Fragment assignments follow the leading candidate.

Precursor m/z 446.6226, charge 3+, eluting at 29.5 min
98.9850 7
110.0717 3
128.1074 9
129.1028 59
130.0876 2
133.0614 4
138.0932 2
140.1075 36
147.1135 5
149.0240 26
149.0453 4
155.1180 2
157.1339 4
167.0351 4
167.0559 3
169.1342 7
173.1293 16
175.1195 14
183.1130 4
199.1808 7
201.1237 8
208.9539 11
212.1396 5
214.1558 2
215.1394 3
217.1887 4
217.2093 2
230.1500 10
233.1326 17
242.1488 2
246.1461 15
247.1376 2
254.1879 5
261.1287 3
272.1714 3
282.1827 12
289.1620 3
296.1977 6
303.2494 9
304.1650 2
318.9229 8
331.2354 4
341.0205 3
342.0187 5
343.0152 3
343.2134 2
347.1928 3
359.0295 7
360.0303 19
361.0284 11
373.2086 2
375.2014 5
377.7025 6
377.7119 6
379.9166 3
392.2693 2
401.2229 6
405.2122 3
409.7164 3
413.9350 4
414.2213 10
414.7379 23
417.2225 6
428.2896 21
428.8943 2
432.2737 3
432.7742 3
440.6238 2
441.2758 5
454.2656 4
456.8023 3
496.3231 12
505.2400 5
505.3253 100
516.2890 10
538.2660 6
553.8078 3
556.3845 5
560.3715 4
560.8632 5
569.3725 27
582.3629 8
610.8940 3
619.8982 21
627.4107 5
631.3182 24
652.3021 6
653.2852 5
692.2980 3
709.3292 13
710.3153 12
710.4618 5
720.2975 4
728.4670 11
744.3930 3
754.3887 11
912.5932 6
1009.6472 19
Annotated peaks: 147.1135 [y1], 331.2354 [y2], 428.2896 [y3], 556.3845 [y4], 728.4670 [y6], 912.5932 [y7], 456.8023 [y7 2+], 1009.6472 [y8], 505.3253 [y8 2+], 569.3725 [y9 2+], 379.9166 [y9 3+], 619.8982 [y10 2+], 201.1237 [b2], 129.1028 [y1-H2O], 130.0876 [y1-NH3], 710.4618 [y6-H2O], 496.3231 [y8-H2O 2+], 560.3715 [y9-H2O 2+], 560.8632 [y9-NH3 2+], 610.8940 [y10-H2O 2+], 183.1130 [b2-H2O], 173.1293 [a2], 440.6238 [parent-H2O 3+], 454.2656 [int PK[Propionyl]TA], 582.3629 [int PK[Propionyl]TAK]
Sequences that fit:
  VTKPK[Propionyl]TAKPK[Propionyl]K, probability 90%
Mods: propionylation on K5 and propionylation on K10; Cleavages seen: 9 of 10; Taxon: Homo sapiens; Precursor neutral mass: 1336.846 Da; Order not fixed by the main ion series: T6-A7

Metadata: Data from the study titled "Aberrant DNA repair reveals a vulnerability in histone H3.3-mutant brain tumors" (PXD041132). Organism: Homo sapiens. The sample: strain: U2OS; material: cells (histone gel bands from total extract). The sample was digested using trypsin. Measured on Q Exactive HF (HCD).